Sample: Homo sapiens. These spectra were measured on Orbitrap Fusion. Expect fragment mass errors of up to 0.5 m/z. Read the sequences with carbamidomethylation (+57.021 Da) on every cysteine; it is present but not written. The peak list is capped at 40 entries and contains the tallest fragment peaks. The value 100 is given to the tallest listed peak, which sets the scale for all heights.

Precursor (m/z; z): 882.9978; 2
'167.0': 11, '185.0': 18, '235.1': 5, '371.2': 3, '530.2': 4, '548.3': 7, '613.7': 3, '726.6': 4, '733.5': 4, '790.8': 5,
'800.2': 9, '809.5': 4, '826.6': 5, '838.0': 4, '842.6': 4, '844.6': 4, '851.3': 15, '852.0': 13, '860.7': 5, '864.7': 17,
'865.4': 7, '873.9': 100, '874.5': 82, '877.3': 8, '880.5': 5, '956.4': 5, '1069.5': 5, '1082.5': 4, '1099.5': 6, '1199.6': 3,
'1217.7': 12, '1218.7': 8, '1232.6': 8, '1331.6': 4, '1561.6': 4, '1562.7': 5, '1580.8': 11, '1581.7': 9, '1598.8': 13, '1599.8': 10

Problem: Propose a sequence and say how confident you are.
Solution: R[Label:13C(6)15N(4)]PAVVYIGSAGK[Label:13C(6)15N(2)]PHER[Label:13C(6)15N(4)]
Assignment confidence: 99%

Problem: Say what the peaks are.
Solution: 167.0 (y1-H2O) | 185.0 (y1) | 530.2 (y4-H2O) | 548.3 (y4) | 726.6 (b14++) | 800.2 (y15++) | 809.5 (b7) | 873.9 (prec-H2O++) | 956.4 (y9) | 1069.5 (y10) | 1199.6 (b12-H2O) | 1217.7 (b12) | 1218.7 (b12 isotope) | 1232.6 (y11) | 1331.6 (y12) | 1562.7 (b15-H2O) | 1580.8 (b15) | 1598.8 (y15) | 1599.8 (y15 isotope)

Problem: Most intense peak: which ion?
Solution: It is prec-H2O++ at m/z 873.9: the whole peptide after loss of water.

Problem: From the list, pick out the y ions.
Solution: y1, y4, y9, y10, y11, y12 and y15.

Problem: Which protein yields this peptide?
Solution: Probable ATP-dependent RNA helicase DDX23 (DDX23, Q9BUQ8), residues 623 to 638.

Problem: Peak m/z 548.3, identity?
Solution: m/z 548.3, ion y4, the last 4 residues (PHER), charge 1+.